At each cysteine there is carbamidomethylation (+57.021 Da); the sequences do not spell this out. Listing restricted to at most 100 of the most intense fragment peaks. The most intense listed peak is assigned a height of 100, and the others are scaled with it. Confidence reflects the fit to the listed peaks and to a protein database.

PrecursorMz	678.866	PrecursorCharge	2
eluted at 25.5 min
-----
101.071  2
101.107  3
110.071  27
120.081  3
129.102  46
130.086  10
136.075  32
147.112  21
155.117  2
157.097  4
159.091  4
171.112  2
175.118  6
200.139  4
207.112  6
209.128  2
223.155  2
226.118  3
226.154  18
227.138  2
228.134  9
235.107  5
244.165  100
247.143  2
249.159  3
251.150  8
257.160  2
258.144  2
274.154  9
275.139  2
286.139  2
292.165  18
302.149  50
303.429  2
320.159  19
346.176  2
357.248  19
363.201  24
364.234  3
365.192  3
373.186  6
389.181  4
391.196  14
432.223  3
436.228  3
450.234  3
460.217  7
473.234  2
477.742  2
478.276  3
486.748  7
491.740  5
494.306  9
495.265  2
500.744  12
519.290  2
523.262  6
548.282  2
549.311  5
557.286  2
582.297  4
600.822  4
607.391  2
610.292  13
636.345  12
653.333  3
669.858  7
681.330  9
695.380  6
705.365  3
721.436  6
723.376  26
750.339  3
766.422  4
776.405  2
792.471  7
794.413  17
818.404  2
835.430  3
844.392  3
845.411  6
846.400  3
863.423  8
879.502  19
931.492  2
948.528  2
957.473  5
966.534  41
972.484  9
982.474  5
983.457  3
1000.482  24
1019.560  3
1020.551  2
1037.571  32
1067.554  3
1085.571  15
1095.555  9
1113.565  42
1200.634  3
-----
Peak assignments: Imm-K at 101.107 | Imm-H at 110.071 | a1 at 129.102 | y1-NH3 at 130.086 | Imm-Y at 136.075 | y1 at 147.112 | b1 at 157.097 | NL-CO internal at 200.139 | YA-CO internal at 207.112 | LH-CO internal at 223.155 | y2-H2O at 226.154 | y2-NH3 at 227.138 | NL internal at 228.134 | YA internal at 235.107 | y2 at 244.165 | LH internal at 251.150 | a2 at 292.165 | b2-H2O at 302.149 | b2 at 320.159 | y3 at 357.248 | a3 at 363.201 | LHL internal at 364.234 | NLH internal at 365.192 | b3-H2O at 373.186 | b3 at 391.196 | ANLH internal at 436.228 | b4-H2O at 460.217 | NLHL internal at 478.276 | b9-H2O++ at 491.740 | y4 at 494.306 | b9++ at 500.744 | y10++ at 519.290 | b10-H2O++ at 548.282 | b10++ at 557.286 | y11++ at 600.822 | y5 at 607.391 | parent-H2O++ at 669.858 | y6 at 721.436 | b7 at 750.339 | y7 at 792.471 | a8 at 835.430 | b8-H2O at 845.411 | b8-NH3 at 846.400 | b8 at 863.423 | y8 at 879.502 | y9-H2O at 948.528 | y9 at 966.534 | a9 at 972.484 | b9-H2O at 982.474 | b9-NH3 at 983.457 | b9 at 1000.482 | y10-H2O at 1019.560 | y10-NH3 at 1020.551 | y10 at 1037.571 | a10 at 1085.571 | b10-H2O at 1095.555 | b10 at 1113.565 | y11 at 1200.634
Assignment: [Formyl]-KYASSANLHLPK
Confidence in the match: probable, 90%
Modified residues: formylation on the N-terminus
Calculated mass: 1355.7197 Da
Explained intensity: 79%
Cleavages seen: 11 of 11
Measured neutral mass: 1355.717 Da

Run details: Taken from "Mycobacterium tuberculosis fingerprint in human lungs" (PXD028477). Organisms in this study: Homo sapiens and Mycobacterium tuberculosis H37Rv. Sample details: material: exhaled breath condensate; extract: total protein, trypsin digest. The sample was digested using trypsin. Measured on Q Exactive HF-X.